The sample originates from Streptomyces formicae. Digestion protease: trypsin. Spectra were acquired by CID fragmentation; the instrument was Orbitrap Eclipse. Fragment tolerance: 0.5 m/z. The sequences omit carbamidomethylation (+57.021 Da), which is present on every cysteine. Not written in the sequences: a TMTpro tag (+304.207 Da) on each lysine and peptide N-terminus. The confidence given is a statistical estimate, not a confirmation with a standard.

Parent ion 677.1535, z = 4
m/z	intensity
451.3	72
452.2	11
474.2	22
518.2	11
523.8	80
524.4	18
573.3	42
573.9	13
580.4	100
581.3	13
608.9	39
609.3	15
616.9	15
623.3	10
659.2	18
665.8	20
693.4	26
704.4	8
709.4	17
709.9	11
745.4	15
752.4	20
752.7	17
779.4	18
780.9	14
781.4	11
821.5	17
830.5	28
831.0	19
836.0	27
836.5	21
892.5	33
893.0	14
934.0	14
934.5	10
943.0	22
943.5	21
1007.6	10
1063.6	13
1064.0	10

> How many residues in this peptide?
It contains 19 residues.

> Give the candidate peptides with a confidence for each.
VQTADQVVALDLLLTQIEK
Match probability: 0.99

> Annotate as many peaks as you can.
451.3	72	y1
452.2	11	y1 isotope
474.2	22	none
518.2	11	none
523.8	80	b7^2
524.4	18	none
573.3	42	b8^2
573.9	13	none
580.4	100	y2
581.3	13	y2 isotope
608.9	39	b9^2
609.3	15	none
616.9	15	none
623.3	10	none
659.2	18	none
665.8	20	b10^2
693.4	26	y3
704.4	8	b4
709.4	17	none
709.9	11	none
745.4	15	y10^2
752.4	20	none
752.7	17	none
779.4	18	b12^2
780.9	14	y11^2
781.4	11	none
821.5	17	y4
830.5	28	y12^2
831.0	19	none
836.0	27	b13^2
836.5	21	none
892.5	33	b14^2
893.0	14	none
934.0	14	none
934.5	10	none
943.0	22	b15^2
943.5	21	none
1007.6	10	none
1063.6	13	b17^2
1064.0	10	none